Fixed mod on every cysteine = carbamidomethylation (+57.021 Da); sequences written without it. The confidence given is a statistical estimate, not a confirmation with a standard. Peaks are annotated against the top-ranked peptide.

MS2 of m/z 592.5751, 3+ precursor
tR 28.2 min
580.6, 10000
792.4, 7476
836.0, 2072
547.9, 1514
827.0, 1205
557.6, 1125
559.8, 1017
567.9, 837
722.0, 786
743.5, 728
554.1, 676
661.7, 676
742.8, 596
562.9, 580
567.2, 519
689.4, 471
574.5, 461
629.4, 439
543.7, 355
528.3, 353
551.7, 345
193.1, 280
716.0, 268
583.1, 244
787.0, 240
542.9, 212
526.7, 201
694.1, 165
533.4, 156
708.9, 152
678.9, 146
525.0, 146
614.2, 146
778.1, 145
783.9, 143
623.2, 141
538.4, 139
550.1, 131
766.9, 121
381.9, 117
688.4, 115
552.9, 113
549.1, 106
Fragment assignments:
mz,ion
193.1,y2
557.6,b15(3+) or y15-H2O(3+)
559.8,precursor-H3PO4(3+)
742.8,b13(2+)
743.5,b14-H3PO4(2+)
787.0,b15-H3PO4(2+)
792.4,b14(2+)
827.0,b15-H2O(2+)
836.0,b15(2+) or y15-H2O(2+)
Top hit: SKS[Phospho]PPKS[Phospho]PEEEGAVSS (confidence 0.70) or S[Phospho]KSPPKS[Phospho]PEEEGAVSS (confidence 0.20) or S[Phospho]KS[Phospho]PPKSPEEEGAVSS (confidence 0.10)
From protein: Serine/arginine-rich splicing factor 2 (Srsf2, Q62093)
Residues: 206-221

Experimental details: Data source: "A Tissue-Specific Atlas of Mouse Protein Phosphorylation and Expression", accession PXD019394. The sample under study is from Mus musculus. Sample details: run type: fraction series; material: testis; extract: phosphopeptides, SCX-IMAC enrichment; fraction: 5. Enzyme: trypsin. Instrument: LTQ Orbitrap, CID. Low-resolution MS/MS; allow 0.5 m/z on fragment masses.